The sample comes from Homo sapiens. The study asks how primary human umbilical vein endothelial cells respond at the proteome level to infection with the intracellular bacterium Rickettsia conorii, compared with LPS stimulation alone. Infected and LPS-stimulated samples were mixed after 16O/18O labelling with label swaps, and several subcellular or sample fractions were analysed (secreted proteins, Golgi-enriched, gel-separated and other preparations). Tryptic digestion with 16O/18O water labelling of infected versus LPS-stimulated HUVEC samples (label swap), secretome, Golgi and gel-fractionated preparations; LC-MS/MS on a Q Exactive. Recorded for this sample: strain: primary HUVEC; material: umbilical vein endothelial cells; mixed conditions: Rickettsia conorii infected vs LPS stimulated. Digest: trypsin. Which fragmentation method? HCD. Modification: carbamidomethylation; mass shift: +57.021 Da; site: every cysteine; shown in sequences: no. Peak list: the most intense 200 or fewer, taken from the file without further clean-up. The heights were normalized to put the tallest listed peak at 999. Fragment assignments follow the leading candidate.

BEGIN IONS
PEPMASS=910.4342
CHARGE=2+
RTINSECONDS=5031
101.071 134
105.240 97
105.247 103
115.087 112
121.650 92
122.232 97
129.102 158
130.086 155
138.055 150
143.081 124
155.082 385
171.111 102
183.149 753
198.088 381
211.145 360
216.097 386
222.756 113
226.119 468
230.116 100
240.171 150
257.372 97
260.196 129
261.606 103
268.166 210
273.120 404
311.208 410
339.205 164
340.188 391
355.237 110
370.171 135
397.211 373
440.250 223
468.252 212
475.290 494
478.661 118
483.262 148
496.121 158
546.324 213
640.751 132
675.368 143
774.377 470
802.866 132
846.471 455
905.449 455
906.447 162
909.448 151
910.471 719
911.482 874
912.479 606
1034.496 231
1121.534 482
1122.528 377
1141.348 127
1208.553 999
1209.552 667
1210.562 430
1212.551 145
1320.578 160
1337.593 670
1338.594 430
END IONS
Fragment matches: 260.196: y2 +LK; 475.290: y4 +SQ; 546.324: y5 +A; 675.368: y6 +E; 905.449: y8 +TE; 1034.496: y9 +E; 1121.534: y10 +S; 1208.553: y11 +S; 1337.593: y12 +E; 774.377: y14++ +PL; 216.097: b2 +[Carbamyl]-TA; 273.120: b3 +G; 370.171: b4 +P; 483.262: b5 +L; 129.102: y1-H2O; 130.086: y1-NH3; 1320.578: y12-NH3; 198.088: b2-H2O; 155.082: int GP; 183.149: int PL-CO; 211.145: int PL; 226.119: int AGP; 268.166: int GPL; 339.205: int AGPL; 340.188: int PLE; 101.071: imm Q; 906.447: y8 isotope; 1122.528: y10 isotope; 1209.552: y11 isotope; 1210.562: y11 2nd isotope; 1338.594: y12 isotope
Top candidate: [Carbamyl]-TAGPLESSETEEASQLK
Confidence in the match: firm
Also possible: none
Elemental formula: C74H122N20O33 | Monoisotopic mass: 1818.8483 Da | Matched intensity: 64% | Bonds covered: 12 of 16 | Protein: Ribosome-binding protein 1 (RRBP1, Q9P2E9) | Residues: 1334-1350 | Taxon: Homo sapiens | Measured neutral mass: 1818.854 Da